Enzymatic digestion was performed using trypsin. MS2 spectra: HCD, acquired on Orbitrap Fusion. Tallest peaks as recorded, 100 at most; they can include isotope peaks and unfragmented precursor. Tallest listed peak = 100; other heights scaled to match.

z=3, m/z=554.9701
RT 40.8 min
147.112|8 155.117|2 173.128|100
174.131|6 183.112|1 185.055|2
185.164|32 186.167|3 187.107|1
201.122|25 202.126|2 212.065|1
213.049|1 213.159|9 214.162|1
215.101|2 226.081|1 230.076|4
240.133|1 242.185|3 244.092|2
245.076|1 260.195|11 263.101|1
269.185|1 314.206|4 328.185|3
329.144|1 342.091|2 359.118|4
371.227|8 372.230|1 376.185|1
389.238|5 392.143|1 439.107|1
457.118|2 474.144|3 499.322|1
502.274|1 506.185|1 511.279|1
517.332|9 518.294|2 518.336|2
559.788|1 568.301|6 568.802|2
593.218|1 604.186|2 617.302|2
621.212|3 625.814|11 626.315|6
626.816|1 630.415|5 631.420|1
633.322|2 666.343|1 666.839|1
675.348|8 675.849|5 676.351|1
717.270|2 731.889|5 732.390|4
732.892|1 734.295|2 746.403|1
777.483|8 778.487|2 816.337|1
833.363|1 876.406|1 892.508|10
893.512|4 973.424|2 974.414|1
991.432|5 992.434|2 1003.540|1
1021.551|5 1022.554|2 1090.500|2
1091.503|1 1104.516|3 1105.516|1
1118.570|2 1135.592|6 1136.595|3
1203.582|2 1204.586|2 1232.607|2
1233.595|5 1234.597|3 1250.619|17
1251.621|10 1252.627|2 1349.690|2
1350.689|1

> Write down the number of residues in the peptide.
It has 14 residues.

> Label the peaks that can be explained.
147.112 -> y1, 260.195 -> y2, 389.238 -> y3, 517.332 -> y4, 630.415 -> y5, 777.483 -> y6, 892.508 -> y7, 1021.551 -> y8, 511.279 -> y8 2+, 1135.592 -> y9, 568.301 -> y9 2+, 1250.619 -> y10, 625.814 -> y10 2+, 1349.690 -> y11, 675.348 -> y11 2+, 731.889 -> y12 2+, 201.122 -> b2, 314.206 -> b3, 242.185 -> y2-H2O, 371.227 -> y3-H2O, 499.322 -> y4-H2O, 1003.540 -> y8-H2O, 502.274 -> y8-H2O 2+, 1118.570 -> y9-NH3, 559.788 -> y9-NH3 2+, 1232.607 -> y10-H2O, 1233.595 -> y10-NH3, 617.302 -> y10-NH3 2+, 666.343 -> y11-H2O 2+, 666.839 -> y11-NH3 2+, 183.112 -> b2-H2O, 173.128 -> a2, 185.164 -> internal VL-CO, 187.107 -> internal VD-CO, 213.159 -> internal VL, 215.101 -> internal VD, 226.081 -> internal NE-H2O, 230.076 -> internal DN, 244.092 -> internal NE, 245.076 -> internal ED, 263.101 -> internal DF, 328.185 -> internal LVD, 329.144 -> internal VDN, 359.118 -> internal DNE, 376.185 -> internal DFL, 392.143 -> internal EDF, 474.144 -> internal DNED, 506.185 -> internal NEDF, 518.294 -> internal FLKE, 174.131 -> a2 13C, 186.167 -> internal VL-CO 13C, 202.126 -> b2 13C, 214.162 -> internal VL 13C, 372.230 -> y3-H2O 13C, 518.336 -> y4 13C, 568.802 -> y9 2+ 13C, 626.315 -> y10 2+ 13C, 626.816 -> y10 2+ 13C2, 631.420 -> y5 13C, 675.849 -> y11 2+ 13C, 676.351 -> y11 2+ 13C2, 732.390 -> y12 2+ 13C, 732.892 -> y12 2+ 13C2, 778.487 -> y6 13C, 893.512 -> y7 13C, 1022.554 -> y8 13C, 1136.595 -> y9 13C, 1234.597 -> y10-NH3 13C, 1251.621 -> y10 13C, 1252.627 -> y10 13C2, 1350.689 -> y11 13C

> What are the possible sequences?
* TVLVDNEDFLKELK 0.99

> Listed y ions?
y1, y2, y3, y4, y5, y6, y7, y8, y9, y10, y11 and y12.

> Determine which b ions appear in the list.
b2 and b3.